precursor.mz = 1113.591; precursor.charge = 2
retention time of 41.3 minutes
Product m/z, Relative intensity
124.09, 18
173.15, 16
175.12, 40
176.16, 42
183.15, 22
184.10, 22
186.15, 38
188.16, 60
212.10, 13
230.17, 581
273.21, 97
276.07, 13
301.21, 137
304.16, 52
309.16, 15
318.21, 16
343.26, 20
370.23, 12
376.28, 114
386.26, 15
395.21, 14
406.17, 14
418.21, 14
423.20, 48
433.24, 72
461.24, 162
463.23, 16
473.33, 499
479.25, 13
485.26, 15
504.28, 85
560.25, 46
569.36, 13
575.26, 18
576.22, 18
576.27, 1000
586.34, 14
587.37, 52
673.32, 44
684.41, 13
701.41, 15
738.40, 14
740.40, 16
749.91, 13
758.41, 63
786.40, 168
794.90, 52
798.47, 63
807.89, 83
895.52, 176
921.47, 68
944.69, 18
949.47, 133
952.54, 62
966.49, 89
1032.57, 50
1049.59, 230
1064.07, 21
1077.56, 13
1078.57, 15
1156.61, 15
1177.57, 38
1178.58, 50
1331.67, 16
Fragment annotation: 212.10 = int PN; 230.17 = tag ion; 273.21 = a1; 276.07 = int C(+57.02)D; 301.21 = b1; 309.16 = int PPN; 376.28 = y1; 423.20 = int PPNN; 433.24 = a2; 461.24 = b2; 463.23 = int PGPPN; 473.33 = y2; 569.36 = y3-H2O; 576.27 = b3; 587.37 = y3; 673.32 = b4; 701.41 = y4; 758.41 = a5; 786.40 = b5; 798.47 = y5; 895.52 = y6; 921.47 = a6; 949.47 = b6; 952.54 = y7; 1032.57 = y8-NH3; 1049.59 = y8; 1177.57 = b7; 1178.58 = b7 isotope
Matches: {"(+229.16)-AC(+57.02)DPIYK(+100.02)PGPPNNPK(+229.16)": "90%"}
Modifications: a TMT 6/10/11-plex tag on the N-terminus, carbamidomethylation on C2, succinylation on K7 and a TMT 6/10/11-plex tag on K15
Elemental formula: C94[13C]8H158N22[15N]2O29S
Calculated monoisotopic mass: 2225.1556 Da
Order not shown by the fragments: none

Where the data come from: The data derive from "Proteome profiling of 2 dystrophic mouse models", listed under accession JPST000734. Taxon: Mus musculus. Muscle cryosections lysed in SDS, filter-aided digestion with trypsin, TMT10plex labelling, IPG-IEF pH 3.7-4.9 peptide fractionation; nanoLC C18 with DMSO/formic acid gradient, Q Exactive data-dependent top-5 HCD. Sample conditions: strain: C57BL/6 background; material: tibialis anterior muscle; health: mixed: healthy and Duchenne muscular dystrophy models; multiplexed genotypes: wild type, mdx, mdx52 (3 mice each); fraction: IEF fraction 41. Enzymatic digestion was performed using trypsin. Data were collected with HCD fragmentation on Q Exactive.